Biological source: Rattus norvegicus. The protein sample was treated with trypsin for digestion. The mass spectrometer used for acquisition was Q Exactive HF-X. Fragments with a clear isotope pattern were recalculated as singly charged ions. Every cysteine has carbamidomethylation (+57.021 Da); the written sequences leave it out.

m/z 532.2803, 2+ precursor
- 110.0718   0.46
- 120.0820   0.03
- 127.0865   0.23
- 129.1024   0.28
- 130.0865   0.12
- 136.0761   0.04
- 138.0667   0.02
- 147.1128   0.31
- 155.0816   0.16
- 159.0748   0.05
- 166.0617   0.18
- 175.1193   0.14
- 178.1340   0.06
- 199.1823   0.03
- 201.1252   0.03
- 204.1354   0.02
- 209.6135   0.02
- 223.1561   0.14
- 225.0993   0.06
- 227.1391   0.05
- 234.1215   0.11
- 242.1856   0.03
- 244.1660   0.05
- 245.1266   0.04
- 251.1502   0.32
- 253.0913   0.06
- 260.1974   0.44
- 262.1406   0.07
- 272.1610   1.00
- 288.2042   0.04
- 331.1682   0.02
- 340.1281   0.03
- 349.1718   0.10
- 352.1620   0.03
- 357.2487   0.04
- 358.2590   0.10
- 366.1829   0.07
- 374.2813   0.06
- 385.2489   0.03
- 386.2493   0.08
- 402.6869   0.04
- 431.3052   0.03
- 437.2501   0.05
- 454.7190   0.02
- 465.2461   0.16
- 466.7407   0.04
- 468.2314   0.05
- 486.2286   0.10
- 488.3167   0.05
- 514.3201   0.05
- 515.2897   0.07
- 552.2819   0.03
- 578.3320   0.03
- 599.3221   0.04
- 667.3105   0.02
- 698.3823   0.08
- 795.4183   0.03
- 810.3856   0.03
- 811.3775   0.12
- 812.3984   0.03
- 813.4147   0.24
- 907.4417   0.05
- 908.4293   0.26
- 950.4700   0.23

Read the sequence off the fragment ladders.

The precursor ion (m/z 532.2803, charge 2+) has a neutral mass of 1062.546 Da.

Start at 19.018 (water plus a proton) and follow the y series from the C-terminus:
y1 147.1128: +128.0950 = K
y2 262.1406: +115.0278 = D
y3 349.1718: +87.0312 = S
y4 486.2286: +137.0568 = H
y5 599.3221: +113.0935 = L/I
y6 698.3823: +99.0602 = V
y7 813.4147: +115.0324 = D
y8 950.4700: +137.0553 = H
Difference between MH+ and the last y ion: 113.08 = L/I

Starting from a proton (1.007), the b series reads from the N-terminus:
b2 251.1502: +250.1429 = tentatively H + L/I, order unknown
b3 366.1829: +115.0327 = D
b4 465.2461: +99.0632 = V
b5 578.3320: +113.0859 = L/I

Assigned peptide LHDVLHSDK, theoretical mass 1062.546 Da. The masses do not tell L from I, so that choice is not read from the ladders.

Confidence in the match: very high
Fragment matches: imm. H = 110.0718, y_1-H2O = 129.1024, y_1-NH3 = 130.0865, y_1 = 147.1128, a_2 = 223.1561, b_2 = 251.1502, y_2 = 262.1406, int HSD = 340.1281, y_3 = 349.1718, int HDV = 352.1620, b_3 = 366.1829, a_4 = 437.2501, b_4 = 465.2461, y_8-H2O++ = 466.7407, y_4 = 486.2286, b_5 = 578.3320, y_5 = 599.3221, y_6 = 698.3823, y_7 = 813.4147, y_8 = 950.4700